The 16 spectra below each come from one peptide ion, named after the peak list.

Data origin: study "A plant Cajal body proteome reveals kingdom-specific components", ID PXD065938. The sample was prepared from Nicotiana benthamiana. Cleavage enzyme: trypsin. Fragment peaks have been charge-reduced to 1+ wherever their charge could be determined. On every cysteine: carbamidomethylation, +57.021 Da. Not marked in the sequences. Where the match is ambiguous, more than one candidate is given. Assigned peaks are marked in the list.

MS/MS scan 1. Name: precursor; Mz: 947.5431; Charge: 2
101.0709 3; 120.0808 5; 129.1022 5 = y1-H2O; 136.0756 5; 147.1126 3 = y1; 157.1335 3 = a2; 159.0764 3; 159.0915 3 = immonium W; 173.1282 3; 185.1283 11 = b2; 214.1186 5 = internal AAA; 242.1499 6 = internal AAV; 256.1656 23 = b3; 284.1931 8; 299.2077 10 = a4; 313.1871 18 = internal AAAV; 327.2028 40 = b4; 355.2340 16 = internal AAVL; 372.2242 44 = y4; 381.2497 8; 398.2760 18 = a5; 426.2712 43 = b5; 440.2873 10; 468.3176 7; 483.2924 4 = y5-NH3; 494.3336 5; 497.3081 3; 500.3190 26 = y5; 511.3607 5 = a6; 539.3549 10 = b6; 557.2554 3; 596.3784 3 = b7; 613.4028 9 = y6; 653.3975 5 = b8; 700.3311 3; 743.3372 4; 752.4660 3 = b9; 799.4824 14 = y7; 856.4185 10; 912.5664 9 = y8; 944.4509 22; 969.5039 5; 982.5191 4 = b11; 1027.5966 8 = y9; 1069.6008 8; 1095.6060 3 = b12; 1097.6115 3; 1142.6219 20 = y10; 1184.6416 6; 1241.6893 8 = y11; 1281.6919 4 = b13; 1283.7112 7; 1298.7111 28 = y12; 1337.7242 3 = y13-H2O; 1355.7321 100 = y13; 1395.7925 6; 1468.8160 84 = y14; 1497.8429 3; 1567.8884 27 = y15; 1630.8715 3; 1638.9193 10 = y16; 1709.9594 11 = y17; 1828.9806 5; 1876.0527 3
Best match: LAAAVLGGVDDIWIKPGAK
Estimated confidence: near certain, 99%
Competing matches: none close
Theoretical neutral mass: 1893.0724 Da
Bonds covered: 15 of 18
Observed mass: 1893.072 Da

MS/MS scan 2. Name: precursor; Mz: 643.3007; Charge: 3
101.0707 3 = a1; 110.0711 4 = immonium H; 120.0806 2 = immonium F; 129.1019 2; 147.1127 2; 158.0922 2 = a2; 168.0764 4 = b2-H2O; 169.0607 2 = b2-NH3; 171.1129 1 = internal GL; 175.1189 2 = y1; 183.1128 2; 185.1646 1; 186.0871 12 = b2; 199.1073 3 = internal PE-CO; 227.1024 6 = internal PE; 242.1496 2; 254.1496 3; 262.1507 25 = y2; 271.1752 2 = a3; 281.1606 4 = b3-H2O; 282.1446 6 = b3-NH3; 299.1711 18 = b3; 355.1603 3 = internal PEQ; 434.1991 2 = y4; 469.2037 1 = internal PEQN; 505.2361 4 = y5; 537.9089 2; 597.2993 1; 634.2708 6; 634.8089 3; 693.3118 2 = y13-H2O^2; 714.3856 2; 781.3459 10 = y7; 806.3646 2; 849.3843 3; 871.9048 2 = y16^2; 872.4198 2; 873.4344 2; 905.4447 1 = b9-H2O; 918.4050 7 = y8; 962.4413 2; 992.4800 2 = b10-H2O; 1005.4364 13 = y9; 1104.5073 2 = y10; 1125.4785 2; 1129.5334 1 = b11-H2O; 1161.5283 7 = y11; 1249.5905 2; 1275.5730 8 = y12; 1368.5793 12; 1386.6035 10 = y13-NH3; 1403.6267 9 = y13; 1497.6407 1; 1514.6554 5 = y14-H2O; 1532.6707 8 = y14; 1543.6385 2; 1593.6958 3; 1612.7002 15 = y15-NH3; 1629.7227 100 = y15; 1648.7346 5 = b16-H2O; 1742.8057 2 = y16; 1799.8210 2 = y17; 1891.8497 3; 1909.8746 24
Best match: QGLPEQNGVSHFEAGDSR
Estimated confidence: near certain, 99%
Competing matches: none close
Theoretical neutral mass: 1926.8820 Da
Bonds covered: 15 of 17
Observed mass: 1926.880 Da

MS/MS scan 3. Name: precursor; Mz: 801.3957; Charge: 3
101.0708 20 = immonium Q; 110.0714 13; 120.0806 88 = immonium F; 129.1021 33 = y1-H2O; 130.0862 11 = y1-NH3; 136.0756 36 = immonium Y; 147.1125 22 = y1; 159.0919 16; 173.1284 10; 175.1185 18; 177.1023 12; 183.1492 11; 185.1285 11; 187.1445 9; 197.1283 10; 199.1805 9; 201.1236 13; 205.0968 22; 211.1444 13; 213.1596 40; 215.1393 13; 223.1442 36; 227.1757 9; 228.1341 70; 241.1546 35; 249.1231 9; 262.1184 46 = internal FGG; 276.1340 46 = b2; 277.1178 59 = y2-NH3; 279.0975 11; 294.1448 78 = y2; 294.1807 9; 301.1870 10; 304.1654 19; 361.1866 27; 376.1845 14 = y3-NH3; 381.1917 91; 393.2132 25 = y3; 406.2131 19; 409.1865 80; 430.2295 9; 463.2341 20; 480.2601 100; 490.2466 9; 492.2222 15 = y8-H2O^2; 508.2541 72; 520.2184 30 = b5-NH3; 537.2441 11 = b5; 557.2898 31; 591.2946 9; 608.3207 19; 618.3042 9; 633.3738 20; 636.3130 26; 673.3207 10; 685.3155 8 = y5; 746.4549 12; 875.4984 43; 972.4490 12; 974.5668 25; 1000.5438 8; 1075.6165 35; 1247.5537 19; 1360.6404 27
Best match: KM(ox)FGGPLARCLGPSQTEYVM(ox)K
Estimated confidence: very likely, 90%
Competing matches: none close
Theoretical neutral mass: 2401.1592 Da
Bonds covered: 6 of 20
Observed mass: 2401.165 Da

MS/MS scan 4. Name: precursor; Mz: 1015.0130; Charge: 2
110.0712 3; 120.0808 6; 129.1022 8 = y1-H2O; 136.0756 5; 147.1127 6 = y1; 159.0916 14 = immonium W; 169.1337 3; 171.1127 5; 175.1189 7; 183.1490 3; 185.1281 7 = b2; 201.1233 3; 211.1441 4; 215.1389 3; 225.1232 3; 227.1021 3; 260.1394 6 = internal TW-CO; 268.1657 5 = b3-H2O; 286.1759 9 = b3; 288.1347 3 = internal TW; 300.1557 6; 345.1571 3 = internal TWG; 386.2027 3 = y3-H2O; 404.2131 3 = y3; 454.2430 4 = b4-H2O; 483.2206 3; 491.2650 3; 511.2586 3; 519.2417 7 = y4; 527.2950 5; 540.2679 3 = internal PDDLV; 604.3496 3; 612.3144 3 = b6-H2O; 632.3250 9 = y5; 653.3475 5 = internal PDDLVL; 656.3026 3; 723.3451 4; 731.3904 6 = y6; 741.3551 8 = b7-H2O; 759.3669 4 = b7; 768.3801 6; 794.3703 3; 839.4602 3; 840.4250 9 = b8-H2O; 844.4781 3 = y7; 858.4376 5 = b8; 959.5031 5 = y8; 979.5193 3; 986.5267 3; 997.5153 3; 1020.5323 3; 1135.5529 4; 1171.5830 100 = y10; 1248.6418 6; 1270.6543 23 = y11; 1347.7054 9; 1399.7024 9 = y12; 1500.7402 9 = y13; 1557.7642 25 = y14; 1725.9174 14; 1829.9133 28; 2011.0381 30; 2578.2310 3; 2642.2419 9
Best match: LATWGTEVPDDLVLDEQK
Estimated confidence: near certain, 99%
Competing matches: none close
Theoretical neutral mass: 2028.0052 Da
Bonds covered: 14 of 17
Observed mass: 2028.011 Da

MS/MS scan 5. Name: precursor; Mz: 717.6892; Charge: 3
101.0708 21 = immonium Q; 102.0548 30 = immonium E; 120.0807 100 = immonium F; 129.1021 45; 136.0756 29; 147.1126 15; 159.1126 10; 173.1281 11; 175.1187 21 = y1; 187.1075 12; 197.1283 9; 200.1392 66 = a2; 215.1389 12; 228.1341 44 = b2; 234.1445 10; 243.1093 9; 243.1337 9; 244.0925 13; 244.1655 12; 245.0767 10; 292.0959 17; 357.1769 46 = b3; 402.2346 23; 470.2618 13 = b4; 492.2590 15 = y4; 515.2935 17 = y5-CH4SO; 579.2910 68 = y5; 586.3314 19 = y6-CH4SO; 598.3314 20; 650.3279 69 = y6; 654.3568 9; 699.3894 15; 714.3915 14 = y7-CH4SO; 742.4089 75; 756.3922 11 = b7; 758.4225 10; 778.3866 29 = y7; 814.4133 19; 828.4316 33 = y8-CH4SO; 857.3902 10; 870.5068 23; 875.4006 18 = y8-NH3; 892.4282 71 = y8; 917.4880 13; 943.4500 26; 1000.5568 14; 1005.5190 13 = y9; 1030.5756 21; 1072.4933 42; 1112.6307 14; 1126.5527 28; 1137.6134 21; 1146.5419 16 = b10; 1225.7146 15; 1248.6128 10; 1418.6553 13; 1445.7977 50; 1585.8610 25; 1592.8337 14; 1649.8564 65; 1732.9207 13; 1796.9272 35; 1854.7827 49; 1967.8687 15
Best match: NIELQGTFDQINQASAM(ox)VR
Estimated confidence: near certain, 99%
Competing matches: none close
Theoretical neutral mass: 2150.0426 Da
Bonds covered: 11 of 18
Observed mass: 2150.046 Da

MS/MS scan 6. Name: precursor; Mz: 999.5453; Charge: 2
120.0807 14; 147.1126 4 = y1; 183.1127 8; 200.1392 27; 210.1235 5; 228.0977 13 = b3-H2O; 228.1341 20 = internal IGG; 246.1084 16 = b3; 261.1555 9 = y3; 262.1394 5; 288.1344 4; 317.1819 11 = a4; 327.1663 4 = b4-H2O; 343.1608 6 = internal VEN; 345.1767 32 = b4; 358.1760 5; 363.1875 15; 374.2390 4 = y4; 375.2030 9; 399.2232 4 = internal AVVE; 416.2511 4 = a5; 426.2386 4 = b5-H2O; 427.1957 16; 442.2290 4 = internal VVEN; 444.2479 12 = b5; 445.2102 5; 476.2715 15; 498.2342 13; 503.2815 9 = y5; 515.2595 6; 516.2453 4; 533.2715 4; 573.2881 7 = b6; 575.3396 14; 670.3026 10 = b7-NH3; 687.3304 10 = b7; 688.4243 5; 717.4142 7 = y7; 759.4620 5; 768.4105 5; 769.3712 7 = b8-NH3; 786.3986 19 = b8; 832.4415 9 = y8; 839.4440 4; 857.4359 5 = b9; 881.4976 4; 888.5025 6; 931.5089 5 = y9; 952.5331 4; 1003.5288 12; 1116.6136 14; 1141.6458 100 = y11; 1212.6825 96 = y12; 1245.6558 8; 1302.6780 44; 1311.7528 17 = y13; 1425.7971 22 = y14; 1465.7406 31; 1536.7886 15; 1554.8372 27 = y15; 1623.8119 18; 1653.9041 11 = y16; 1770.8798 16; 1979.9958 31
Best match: SSAVVENVAPLVDTIEIGGK
Estimated confidence: near certain, 99%
Competing matches: none close
Theoretical neutral mass: 1997.0681 Da
Bonds covered: 14 of 19
Observed mass: 1997.076 Da

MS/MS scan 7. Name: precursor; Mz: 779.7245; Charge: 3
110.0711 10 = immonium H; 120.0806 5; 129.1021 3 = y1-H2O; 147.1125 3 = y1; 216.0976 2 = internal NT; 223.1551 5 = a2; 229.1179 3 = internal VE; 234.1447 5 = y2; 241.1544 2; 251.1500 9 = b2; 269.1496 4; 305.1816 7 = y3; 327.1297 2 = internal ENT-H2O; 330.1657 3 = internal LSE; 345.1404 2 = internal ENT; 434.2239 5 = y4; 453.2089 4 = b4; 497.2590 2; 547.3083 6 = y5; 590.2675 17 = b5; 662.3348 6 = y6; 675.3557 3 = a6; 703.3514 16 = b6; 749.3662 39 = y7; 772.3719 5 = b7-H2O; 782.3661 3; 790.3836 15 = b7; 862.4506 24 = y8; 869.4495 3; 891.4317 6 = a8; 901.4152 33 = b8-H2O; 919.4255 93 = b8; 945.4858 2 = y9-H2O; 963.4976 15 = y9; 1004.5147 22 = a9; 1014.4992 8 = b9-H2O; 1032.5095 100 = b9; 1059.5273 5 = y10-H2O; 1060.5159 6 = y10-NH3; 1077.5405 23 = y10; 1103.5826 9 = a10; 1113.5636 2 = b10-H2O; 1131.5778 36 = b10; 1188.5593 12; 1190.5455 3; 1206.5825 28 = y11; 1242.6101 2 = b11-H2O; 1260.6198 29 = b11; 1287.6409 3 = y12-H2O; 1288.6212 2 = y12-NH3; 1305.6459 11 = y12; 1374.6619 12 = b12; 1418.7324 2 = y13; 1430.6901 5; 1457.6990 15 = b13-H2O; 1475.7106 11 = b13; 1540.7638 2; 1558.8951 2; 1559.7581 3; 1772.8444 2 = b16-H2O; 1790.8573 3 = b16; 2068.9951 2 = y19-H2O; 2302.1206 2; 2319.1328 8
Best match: HLSDHLSELVENTISDLEASK
Estimated confidence: near certain, 99%
Competing matches: none close
Theoretical neutral mass: 2336.1496 Da
Bonds covered: 18 of 20
Observed mass: 2336.152 Da

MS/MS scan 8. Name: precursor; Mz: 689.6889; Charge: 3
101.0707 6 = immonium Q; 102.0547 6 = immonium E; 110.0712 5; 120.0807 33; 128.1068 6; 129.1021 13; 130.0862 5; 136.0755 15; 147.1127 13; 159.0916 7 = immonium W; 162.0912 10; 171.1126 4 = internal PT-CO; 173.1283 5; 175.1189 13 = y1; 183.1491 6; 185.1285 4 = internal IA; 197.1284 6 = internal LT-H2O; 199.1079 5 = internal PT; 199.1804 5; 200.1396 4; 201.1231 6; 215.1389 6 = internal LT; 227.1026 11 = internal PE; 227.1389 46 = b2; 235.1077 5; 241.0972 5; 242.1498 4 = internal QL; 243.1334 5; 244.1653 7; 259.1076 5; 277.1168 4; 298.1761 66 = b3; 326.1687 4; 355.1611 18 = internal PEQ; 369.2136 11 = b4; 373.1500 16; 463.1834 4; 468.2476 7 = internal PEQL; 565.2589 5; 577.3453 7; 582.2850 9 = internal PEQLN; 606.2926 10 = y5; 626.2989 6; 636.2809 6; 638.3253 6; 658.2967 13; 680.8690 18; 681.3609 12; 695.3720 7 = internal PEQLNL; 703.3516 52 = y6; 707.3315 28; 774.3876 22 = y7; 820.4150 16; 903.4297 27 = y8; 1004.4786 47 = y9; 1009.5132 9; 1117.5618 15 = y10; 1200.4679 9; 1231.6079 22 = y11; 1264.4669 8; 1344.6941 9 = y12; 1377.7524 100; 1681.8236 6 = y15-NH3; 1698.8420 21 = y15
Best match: (ac)-AIAAPEQLNLTEAPTWGSR
Estimated confidence: near certain, 99%
Competing matches: none close
Theoretical neutral mass: 2066.0433 Da
Bonds covered: 12 of 18
Observed mass: 2066.045 Da

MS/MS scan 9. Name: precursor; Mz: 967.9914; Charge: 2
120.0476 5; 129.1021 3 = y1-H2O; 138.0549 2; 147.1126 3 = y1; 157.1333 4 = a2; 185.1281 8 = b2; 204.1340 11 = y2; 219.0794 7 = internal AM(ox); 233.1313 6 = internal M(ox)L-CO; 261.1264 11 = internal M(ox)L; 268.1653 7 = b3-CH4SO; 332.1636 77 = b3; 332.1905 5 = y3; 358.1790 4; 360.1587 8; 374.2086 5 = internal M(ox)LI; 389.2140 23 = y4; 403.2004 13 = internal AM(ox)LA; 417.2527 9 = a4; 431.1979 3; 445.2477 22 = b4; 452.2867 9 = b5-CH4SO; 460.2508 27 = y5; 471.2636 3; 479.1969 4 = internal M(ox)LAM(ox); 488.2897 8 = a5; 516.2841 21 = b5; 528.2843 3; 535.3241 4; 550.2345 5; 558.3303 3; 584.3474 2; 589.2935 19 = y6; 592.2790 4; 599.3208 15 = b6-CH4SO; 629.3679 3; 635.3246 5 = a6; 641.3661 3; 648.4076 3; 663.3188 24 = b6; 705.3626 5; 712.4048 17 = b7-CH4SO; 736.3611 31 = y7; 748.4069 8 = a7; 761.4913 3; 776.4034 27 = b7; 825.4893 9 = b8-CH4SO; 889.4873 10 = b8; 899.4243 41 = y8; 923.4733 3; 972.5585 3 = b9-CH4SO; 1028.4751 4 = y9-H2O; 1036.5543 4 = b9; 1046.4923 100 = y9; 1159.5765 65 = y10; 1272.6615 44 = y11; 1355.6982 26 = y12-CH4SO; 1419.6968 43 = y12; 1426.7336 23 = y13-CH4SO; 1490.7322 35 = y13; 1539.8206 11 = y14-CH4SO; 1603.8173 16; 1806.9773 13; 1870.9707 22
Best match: LAM(ox)LAM(ox)LIFYFEAGQGK
Estimated confidence: near certain, 99%
Competing matches: none close
Theoretical neutral mass: 1933.9682 Da
Bonds covered: 15 of 16
Observed mass: 1933.968 Da

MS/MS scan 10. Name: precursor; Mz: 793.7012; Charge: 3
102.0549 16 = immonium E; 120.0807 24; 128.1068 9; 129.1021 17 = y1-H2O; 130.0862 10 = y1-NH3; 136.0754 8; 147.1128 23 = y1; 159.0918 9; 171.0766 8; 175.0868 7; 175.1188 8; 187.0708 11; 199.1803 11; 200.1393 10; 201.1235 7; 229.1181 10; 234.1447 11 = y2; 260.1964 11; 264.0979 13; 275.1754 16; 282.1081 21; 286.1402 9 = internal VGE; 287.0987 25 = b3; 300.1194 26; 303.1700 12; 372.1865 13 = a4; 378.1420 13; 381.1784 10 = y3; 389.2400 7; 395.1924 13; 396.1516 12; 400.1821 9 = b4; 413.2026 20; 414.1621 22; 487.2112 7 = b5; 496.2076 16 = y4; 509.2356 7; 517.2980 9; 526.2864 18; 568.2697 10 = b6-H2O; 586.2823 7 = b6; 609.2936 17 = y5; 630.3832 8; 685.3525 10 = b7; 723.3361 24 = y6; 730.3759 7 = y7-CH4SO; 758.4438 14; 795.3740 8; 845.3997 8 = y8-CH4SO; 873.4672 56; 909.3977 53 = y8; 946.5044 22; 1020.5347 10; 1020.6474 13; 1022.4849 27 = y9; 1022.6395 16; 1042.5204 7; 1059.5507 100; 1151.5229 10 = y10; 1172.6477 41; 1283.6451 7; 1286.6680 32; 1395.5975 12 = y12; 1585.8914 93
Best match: GDNISVVGELDEELDANLDM(ox)SK
Estimated confidence: near certain, 99%
Competing matches: none close
Theoretical neutral mass: 2378.0795 Da
Bonds covered: 15 of 21
Observed mass: 2378.082 Da

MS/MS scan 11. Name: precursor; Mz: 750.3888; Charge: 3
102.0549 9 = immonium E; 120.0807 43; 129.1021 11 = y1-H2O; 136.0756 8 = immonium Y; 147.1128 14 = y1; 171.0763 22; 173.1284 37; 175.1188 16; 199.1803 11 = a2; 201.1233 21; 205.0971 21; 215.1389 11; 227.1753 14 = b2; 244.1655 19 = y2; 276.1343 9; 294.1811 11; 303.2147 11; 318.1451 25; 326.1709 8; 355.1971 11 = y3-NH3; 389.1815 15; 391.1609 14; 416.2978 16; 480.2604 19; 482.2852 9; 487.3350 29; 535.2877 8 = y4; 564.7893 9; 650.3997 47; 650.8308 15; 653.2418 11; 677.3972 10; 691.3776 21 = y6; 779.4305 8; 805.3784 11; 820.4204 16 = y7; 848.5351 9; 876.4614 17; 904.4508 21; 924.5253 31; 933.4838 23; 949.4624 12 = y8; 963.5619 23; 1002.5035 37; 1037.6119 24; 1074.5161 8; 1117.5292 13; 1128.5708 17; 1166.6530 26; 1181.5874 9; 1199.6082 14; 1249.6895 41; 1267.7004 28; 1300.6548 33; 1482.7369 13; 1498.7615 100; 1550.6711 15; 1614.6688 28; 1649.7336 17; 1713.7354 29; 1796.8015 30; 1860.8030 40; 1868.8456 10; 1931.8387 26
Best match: LLVQEESVLTSTEEGVYQPK
Estimated confidence: very likely, 90%
Competing matches: none close
Theoretical neutral mass: 2248.1475 Da
Bonds covered: 7 of 19
Observed mass: 2248.145 Da

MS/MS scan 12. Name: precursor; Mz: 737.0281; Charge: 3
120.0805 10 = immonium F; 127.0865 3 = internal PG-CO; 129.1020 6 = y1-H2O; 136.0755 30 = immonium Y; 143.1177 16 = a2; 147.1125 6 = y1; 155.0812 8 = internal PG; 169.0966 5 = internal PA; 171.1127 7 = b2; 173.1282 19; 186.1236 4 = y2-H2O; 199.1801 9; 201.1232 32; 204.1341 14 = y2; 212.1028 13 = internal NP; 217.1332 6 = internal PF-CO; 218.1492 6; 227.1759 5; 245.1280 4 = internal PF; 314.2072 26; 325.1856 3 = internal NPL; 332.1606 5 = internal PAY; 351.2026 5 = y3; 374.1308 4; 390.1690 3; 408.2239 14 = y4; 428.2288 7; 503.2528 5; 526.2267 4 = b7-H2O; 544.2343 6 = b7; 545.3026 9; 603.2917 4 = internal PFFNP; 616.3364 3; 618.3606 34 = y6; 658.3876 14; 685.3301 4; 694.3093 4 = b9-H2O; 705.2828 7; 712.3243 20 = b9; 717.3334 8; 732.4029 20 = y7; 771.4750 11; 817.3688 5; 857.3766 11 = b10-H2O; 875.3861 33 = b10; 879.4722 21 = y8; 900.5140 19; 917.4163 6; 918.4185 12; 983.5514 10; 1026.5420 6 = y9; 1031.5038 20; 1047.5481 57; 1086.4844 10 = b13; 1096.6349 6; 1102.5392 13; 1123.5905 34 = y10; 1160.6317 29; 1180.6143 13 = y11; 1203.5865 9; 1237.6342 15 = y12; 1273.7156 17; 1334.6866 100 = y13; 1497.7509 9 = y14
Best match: GLGGSGDPAYPGGPFFNPLGFGK
Estimated confidence: near certain, 99%
Competing matches: none close
Theoretical neutral mass: 2208.0640 Da
Bonds covered: 15 of 22
Observed mass: 2208.062 Da

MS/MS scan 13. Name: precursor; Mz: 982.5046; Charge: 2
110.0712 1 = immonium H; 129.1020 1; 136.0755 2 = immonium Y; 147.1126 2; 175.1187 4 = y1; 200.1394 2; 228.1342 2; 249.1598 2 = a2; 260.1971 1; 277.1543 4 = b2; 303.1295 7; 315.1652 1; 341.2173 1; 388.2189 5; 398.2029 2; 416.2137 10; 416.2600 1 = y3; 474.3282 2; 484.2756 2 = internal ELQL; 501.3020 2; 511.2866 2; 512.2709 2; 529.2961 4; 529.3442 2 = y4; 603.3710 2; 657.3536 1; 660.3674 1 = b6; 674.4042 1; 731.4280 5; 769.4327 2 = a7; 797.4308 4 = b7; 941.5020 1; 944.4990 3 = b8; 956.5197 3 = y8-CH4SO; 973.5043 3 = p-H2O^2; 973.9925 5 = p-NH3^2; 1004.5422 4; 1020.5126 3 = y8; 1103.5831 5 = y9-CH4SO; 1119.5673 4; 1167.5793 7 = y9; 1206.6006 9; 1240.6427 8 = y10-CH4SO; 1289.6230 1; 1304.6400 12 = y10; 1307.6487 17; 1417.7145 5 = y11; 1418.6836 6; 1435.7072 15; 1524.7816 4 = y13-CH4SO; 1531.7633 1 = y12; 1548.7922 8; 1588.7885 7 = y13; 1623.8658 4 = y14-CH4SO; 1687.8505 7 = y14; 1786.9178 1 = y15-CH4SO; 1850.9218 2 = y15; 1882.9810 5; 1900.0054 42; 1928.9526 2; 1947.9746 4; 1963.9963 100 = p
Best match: LYVGNLHFNM(ox)TELQLR
Estimated confidence: near certain, 99%
Competing matches: none close
Theoretical neutral mass: 1962.9986 Da
Bonds covered: 11 of 15
Observed mass: 1962.995 Da
Apparently also in the isolation window: TSNLLQTSDCLGAETLIK [z=2] - 147.1126 is y1; 260.1971 is y2; 303.1295 is b3; 416.2137 is b4; 474.3282 is y4; 529.2961 is b5; 603.3710 is y5; 657.3536 is b6; 674.4042 is y6; 731.4280 is y7; 1004.5422 is y9; 1119.5673 is y10; 1206.6006 is y11; 1307.6487 is y12; 1435.7072 is y13; 1548.7922 is y14

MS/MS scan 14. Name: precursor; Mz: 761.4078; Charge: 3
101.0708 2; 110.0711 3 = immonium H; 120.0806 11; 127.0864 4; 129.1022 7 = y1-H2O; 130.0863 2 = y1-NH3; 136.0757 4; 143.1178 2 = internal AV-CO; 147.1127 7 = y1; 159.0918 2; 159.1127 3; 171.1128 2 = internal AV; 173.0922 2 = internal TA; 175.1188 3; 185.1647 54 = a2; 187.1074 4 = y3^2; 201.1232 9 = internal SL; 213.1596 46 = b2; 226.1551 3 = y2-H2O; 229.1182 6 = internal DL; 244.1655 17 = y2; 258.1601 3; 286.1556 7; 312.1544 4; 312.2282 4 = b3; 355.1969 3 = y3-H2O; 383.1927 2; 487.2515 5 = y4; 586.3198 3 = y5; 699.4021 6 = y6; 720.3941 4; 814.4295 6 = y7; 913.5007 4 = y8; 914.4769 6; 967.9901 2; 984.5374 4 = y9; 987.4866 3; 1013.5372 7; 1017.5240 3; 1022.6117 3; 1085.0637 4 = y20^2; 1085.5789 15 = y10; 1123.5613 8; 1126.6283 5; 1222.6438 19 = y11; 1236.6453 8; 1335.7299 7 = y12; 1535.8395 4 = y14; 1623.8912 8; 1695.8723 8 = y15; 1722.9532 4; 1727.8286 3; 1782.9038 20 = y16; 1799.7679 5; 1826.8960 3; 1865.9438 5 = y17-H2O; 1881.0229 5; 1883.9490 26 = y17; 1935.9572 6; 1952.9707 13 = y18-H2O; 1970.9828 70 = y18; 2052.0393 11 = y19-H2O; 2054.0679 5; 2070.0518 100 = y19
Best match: LVVSTSCSLLHTAVDLVNEPK
Estimated confidence: near certain, 99%
Competing matches: none close
Theoretical neutral mass: 2281.1988 Da
Bonds covered: 19 of 20
Observed mass: 2281.202 Da

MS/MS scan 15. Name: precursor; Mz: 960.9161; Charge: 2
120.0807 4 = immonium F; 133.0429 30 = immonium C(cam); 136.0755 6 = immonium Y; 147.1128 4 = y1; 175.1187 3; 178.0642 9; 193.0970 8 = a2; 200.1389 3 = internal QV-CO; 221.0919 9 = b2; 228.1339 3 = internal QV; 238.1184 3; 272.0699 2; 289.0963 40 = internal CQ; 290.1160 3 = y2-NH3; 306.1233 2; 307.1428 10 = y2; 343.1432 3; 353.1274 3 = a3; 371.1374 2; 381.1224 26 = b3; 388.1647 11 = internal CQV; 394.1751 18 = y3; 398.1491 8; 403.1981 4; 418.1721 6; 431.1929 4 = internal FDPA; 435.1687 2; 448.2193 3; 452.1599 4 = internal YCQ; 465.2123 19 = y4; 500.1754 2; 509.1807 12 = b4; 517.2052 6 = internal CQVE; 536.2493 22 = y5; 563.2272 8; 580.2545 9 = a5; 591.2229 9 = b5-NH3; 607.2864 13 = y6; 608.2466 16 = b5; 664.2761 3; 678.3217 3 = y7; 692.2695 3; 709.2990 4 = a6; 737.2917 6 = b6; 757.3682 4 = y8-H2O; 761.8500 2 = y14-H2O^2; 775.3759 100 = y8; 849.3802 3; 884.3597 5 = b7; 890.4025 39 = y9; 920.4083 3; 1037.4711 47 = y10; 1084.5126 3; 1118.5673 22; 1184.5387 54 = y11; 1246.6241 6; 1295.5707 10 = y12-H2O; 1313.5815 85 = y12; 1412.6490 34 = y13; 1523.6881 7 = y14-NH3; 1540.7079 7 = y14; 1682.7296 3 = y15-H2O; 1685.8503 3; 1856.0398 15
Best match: GYCQVEFFDPAAAASCK
Estimated confidence: near certain, 99%
Competing matches: none close
Theoretical neutral mass: 1919.8182 Da
Bonds covered: 15 of 16
Observed mass: 1919.818 Da

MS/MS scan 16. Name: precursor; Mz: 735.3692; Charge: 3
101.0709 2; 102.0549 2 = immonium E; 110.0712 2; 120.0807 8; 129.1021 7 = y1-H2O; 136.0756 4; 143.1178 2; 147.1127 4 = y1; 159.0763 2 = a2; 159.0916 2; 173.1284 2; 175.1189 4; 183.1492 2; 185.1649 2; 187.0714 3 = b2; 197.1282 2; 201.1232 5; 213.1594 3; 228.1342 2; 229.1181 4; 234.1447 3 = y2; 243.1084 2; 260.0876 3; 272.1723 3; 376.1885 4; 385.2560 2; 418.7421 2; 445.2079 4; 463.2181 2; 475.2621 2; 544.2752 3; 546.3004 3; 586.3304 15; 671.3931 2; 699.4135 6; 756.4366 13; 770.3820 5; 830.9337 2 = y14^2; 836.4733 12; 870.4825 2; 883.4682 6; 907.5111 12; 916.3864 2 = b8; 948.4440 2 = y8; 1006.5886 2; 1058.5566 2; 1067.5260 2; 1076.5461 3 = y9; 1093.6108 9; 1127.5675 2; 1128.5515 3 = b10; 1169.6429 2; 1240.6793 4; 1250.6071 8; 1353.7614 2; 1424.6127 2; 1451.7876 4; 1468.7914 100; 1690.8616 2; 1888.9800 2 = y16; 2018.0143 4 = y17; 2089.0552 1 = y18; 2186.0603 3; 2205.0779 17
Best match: DAEDLKEDIVKEEDIVESK
Estimated confidence: very likely, 90%
Competing matches: none close
Theoretical neutral mass: 2203.0744 Da
Bonds covered: 9 of 18
Observed mass: 2203.086 Da